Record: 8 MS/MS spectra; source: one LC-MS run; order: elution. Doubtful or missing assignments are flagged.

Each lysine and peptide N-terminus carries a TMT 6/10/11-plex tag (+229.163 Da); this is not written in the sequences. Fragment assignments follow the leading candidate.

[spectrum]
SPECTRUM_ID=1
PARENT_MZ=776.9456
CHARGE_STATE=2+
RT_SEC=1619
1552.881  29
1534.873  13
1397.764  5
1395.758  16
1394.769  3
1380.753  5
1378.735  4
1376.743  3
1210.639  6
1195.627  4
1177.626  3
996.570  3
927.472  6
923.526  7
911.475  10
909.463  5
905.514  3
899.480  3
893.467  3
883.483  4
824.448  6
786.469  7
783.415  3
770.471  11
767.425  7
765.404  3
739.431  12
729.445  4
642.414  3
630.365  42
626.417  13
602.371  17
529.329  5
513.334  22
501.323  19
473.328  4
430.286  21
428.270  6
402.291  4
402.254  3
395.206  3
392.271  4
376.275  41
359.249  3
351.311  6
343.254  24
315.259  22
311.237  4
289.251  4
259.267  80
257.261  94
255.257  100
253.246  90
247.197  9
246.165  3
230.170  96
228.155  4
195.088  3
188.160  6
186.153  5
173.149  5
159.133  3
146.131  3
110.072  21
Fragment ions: none made
Hits: none found
Measured neutral mass: 1551.877 Da

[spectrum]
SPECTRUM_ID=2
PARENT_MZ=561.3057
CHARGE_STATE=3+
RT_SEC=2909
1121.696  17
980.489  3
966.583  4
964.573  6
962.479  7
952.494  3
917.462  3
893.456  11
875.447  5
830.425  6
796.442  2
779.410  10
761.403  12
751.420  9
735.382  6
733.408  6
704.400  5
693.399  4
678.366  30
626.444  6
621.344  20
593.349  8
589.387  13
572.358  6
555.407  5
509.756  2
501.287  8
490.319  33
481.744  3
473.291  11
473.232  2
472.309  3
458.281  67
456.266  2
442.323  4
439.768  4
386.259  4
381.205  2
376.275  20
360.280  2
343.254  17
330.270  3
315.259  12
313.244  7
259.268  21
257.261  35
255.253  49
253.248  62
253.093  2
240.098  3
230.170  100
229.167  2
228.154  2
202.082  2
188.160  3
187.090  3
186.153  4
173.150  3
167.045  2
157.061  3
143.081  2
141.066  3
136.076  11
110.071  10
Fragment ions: none made
Hits: unknown
Measured neutral mass: 1680.895 Da

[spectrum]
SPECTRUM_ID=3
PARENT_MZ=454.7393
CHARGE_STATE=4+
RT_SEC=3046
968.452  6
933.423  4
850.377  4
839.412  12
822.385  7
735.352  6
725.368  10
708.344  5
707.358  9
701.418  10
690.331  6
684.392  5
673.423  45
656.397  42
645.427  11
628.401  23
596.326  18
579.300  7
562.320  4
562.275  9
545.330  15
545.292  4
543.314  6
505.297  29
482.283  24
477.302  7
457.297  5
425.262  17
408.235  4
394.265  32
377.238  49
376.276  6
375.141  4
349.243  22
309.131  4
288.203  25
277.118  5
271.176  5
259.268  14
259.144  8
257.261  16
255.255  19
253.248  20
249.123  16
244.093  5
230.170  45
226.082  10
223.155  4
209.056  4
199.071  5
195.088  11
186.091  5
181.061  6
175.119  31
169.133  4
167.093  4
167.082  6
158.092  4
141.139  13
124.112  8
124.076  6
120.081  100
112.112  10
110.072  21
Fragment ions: 175.119 -> y1, 288.203 -> y2, 425.262 -> y3, 482.283 -> y4, 596.326 -> y5, 725.368 -> y6, 839.412 -> y7, 968.452 -> y8, 377.238 -> b1, 505.297 -> b2, 701.418 -> b4, 158.092 -> y1-NH3, 271.176 -> y2-NH3, 408.235 -> y3-NH3, 579.300 -> y5-NH3, 707.358 -> y6-H2O, 708.344 -> y6-NH3, 822.385 -> y7-NH3, 684.392 -> b4-NH3, 349.243 -> a1, 477.302 -> a2, 673.423 -> a4, 167.093 -> int. GH-CO, 195.088 -> int. GH, 226.082 -> int. EN-H2O, 244.093 -> int. EN, 249.123 -> int. FE-CO, 277.118 -> int. FE, 309.131 -> int. NGH, 110.072 -> Imm-H, 120.081 -> Imm-F, 230.170 -> cleaved tag
Hits:
1. FQT[Dehydrated]LFENENGHIR, probability 85%
2. anything else, probability 15%
Molecular formula: C79[13C]4H123N22[15N]O23; Measured neutral mass: 1814.928 Da; Order not shown by the fragments: T3-L4

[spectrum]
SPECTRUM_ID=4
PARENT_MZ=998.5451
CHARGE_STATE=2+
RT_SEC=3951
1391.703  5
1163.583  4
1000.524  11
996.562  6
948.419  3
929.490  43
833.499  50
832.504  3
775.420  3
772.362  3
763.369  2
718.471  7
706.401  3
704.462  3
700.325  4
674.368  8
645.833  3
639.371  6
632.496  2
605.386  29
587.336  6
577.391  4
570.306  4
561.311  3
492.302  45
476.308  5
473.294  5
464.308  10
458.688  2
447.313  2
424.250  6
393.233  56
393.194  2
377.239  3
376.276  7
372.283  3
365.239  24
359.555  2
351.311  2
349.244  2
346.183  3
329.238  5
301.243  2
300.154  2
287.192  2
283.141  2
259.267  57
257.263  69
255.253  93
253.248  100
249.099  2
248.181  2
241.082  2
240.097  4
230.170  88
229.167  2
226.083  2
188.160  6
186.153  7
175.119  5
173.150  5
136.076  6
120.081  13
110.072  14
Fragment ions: 376.276 -> y1, 473.294 -> y2, 587.336 -> y3, 674.368 -> y4, 775.420 -> y5, 929.490 -> y7, 1000.524 -> y8, 1163.583 -> y9, 1391.703 -> y11, 393.233 -> b1, 492.302 -> b2, 605.386 -> b3, 718.471 -> b4, 833.499 -> b5, 996.562 -> b6, 570.306 -> y3-NH3, 365.239 -> a1, 464.308 -> a2, 577.391 -> a3, 136.076 -> Imm-Y, 230.170 -> cleaved tag
Hits:
1. YVLLDYAPGTSND[Dehydrated]K, probability 90%
Molecular formula: C86[13C]8H144N18[15N]2O27; Measured neutral mass: 1995.076 Da; Order not shown by the fragments: P8-G9

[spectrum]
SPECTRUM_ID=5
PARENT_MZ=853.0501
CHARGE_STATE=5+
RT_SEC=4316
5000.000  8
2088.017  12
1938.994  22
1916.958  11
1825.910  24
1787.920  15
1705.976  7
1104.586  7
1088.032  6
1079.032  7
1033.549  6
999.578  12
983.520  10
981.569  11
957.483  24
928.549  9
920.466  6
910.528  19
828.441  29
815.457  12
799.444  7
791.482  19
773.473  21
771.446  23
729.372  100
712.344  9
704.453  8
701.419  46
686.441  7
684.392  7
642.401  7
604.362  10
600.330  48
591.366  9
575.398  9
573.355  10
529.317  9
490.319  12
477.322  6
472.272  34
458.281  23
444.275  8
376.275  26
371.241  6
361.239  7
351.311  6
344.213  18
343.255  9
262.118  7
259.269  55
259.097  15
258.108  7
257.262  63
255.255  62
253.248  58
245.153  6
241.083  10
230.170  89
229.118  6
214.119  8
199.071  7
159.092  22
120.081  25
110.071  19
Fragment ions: none made
Hits: unassigned
Measured neutral mass: 4260.214 Da

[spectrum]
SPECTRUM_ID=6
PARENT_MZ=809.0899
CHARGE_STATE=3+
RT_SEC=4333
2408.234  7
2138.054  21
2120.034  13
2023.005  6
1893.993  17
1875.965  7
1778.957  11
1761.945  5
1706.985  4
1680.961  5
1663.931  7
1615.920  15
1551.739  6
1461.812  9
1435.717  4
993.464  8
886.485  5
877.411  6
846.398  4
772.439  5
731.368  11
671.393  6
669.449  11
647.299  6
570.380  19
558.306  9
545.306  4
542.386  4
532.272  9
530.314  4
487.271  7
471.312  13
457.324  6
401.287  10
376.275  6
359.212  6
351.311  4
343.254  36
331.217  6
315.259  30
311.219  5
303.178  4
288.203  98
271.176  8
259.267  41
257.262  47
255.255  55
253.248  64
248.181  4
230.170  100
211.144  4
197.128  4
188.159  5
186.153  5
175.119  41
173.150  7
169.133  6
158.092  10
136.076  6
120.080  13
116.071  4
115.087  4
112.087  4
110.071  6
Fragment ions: 175.119 -> y1, 288.203 -> y2, 532.272 -> y4, 647.299 -> y5, 343.254 -> b1, 1663.931 -> b13, 1778.957 -> b14, 1893.993 -> b15, 2138.054 -> b17, 158.092 -> y1-NH3, 271.176 -> y2-NH3, 1761.945 -> b14-NH3, 1875.965 -> b15-H2O, 2120.034 -> b17-H2O, 315.259 -> a1, 112.087 -> Imm-R-NH3, 136.076 -> Imm-Y, 230.170 -> cleaved tag
Hits:
1. LPVGTIAYLVNRDDDEDLR, carrying a sodium ion in place of a proton (+21.982 Da) at an undetermined site, probability 40%
2. anything else, probability 60%
Measured neutral mass: 2424.248 Da

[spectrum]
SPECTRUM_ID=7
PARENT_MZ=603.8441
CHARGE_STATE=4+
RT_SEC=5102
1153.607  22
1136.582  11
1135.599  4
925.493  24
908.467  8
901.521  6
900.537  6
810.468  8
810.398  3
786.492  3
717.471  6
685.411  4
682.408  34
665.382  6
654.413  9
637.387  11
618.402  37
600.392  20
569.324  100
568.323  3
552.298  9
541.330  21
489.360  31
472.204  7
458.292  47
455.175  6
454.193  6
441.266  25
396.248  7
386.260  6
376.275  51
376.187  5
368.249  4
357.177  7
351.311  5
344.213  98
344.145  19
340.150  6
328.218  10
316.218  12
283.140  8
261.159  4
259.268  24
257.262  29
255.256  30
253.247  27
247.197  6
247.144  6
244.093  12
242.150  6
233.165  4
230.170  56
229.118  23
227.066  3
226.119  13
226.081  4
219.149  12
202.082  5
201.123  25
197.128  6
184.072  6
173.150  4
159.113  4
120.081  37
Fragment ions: 376.275 -> y1, 489.360 -> y2, 618.402 -> y3, 717.471 -> y4, 786.492 -> y5, 900.537 -> y6, 344.213 -> b1, 441.266 -> b2, 569.324 -> b3, 682.408 -> b4, 810.468 -> b5, 925.493 -> b6, 1153.607 -> b8, 600.392 -> y3-H2O, 552.298 -> b3-NH3, 665.382 -> b4-NH3, 908.467 -> b6-NH3, 1135.599 -> b8-H2O, 1136.582 -> b8-NH3, 316.218 -> a1, 541.330 -> a3, 654.413 -> a4, 184.072 -> int. NS[Dehydrated], 201.123 -> int. DL-CO, 219.149 -> int. FV-CO, 226.119 -> int. PQ, 229.118 -> int. DL, 233.165 -> int. IF-CO, 242.150 -> int. QL, 244.093 -> int. QD, 247.144 -> int. FV, 261.159 -> int. IF, 283.140 -> int. VNS[Dehydrated], 344.145 -> int. DLD, 357.177 -> int. LQD, 376.187 -> int. DIF, 472.204 -> int. QDLD, 120.081 -> Imm-F, 230.170 -> cleaved tag
Hits:
1. NPQLQDLDIFVNS[Dehydrated]VEIK, probability 80%
2. anything else, probability 20%
Measured neutral mass: 2411.347 Da

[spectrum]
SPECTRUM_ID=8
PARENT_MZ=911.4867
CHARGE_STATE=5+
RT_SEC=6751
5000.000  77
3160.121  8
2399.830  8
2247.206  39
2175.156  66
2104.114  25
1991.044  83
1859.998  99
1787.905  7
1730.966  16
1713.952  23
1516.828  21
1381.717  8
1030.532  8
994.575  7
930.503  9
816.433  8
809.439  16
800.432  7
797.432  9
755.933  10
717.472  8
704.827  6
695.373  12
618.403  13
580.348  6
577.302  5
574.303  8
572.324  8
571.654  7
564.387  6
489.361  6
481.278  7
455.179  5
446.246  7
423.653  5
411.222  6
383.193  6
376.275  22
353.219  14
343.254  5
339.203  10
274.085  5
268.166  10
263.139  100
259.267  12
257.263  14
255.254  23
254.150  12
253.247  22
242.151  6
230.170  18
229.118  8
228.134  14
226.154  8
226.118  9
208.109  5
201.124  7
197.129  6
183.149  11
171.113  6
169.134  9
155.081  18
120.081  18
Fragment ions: 263.139 -> y2, 446.246 -> b2, 574.303 -> b3, 816.433 -> b5, 1030.532 -> b7, 1516.828 -> b9, 809.439 -> b10^2, 1730.966 -> b11, 1859.998 -> b12, 930.503 -> b12^2, 1991.044 -> b13, 2104.114 -> b14, 2175.156 -> b15, 800.432 -> b10-H2O^2, 169.134 -> int. PV-CO, 171.113 -> int. LG, 197.129 -> int. PV, 201.124 -> int. EV-CO, 226.118 -> int. QP, 228.134 -> int. VQ, 229.118 -> int. EV, 242.151 -> int. QI, 268.166 -> int. PVA, 339.203 -> int. QPI, 383.193 -> int. DPVA, 411.222 -> int. VDPV, 120.081 -> Imm-F, 230.170 -> cleaved tag
Hits:
1. TDQIEVDKETLEMLAALGMSEIP[Oxidation]GVVQVDPVAVQPIPF, probability 65%
2. TDQIEVDKETLEMLAALGM[Oxidation]SEIPGVVQVDPVAVQPIPF, probability 15%
3. anything else, probability 20%
Measured neutral mass: 4552.397 Da

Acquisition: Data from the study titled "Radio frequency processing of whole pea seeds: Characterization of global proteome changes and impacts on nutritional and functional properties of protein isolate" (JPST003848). This one is from Lathyrus oleraceus subsp. oleraceus. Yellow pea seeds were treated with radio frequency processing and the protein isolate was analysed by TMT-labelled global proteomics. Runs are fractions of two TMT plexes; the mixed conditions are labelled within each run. Sample conditions: material: seed protein isolate. Digest: trypsin. Note that the instrument was Q Exactive.